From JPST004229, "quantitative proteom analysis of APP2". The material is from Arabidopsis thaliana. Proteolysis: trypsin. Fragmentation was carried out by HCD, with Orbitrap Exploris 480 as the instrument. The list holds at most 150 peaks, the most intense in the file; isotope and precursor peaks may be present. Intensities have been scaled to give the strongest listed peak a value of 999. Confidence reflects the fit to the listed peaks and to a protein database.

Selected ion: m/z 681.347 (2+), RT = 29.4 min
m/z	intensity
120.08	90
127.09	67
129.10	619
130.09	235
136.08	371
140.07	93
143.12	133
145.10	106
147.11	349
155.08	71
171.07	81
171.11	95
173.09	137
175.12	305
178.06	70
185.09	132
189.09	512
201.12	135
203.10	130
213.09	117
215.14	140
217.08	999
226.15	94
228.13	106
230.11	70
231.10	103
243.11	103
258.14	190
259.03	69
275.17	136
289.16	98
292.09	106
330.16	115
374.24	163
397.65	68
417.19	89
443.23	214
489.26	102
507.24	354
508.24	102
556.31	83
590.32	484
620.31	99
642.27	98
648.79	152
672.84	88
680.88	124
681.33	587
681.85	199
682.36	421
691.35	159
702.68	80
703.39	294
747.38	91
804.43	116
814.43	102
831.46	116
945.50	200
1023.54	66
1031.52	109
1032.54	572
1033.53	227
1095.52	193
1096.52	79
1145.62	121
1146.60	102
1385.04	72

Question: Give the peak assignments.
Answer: 147.11: y1, 275.17: y2, 374.24: y3, 489.26: y4, 590.32: y5, 703.39: y6, 831.46: y7, 945.50: y8, 1032.54: y9, 1145.62: y10, 217.08: b2, 330.16: b3, 417.19: b4, 129.10: y1-H2O, 130.09: y1-NH3, 258.14: y2-NH3, 814.43: y7-NH3, 642.27: b6-NH3, 189.09: a2, 672.84: precursor-NH3(2+), 201.12: int. LS, 215.14: int. IT, 228.13: int. VQ, 243.11: int. NQ

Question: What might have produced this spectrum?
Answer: SELSNQITDVQK
P(correct): 99%

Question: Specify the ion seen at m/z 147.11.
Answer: That's y1 at m/z 147.11, in other words the last residue (K), charge 1+.